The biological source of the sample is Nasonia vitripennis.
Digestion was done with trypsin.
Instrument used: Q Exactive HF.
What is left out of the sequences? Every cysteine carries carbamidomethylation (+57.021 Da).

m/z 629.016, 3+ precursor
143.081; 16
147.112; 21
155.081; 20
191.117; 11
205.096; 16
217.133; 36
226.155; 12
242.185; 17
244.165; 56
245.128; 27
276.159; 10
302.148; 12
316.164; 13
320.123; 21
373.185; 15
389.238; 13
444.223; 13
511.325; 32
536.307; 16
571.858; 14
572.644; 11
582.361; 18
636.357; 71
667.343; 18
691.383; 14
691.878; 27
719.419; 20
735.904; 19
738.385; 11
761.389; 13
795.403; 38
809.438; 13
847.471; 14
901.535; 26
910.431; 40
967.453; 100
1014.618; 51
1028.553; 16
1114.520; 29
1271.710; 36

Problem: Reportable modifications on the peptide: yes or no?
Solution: No, none to report.

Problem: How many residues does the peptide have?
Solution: 18 residues in total.

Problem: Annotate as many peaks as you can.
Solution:
- y1 +K, 147.112
- y2 +P, 244.165
- y5 +PGL, 511.325
- y6 +A, 582.361
- y7 +H, 719.419
- y8 +Q, 847.471
- y12, 1271.710
- y12^2+, 636.357
- y14^2+ +AQ, 735.904
- y15^2+ +F, 809.438
- y2-H2O, 226.155
- y13-H2O^2+, 691.383
- y13-NH3^2+, 691.878
- internal GPF, 302.148
- internal PFA, 316.164
- internal GPFA, 373.185
- internal PFAQ, 444.223

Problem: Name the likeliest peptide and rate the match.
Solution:
1. IGPFAQPDVIQHAPGLPK 99%
Another precursor seems to contribute: AAFGDGAMFIEK (2+, m/z 628.80): b2 143.081, y3 389.238, y4 536.307, y5 667.343, y6 738.385, y7 795.403, y8 910.431, y9 967.453, y10 1114.520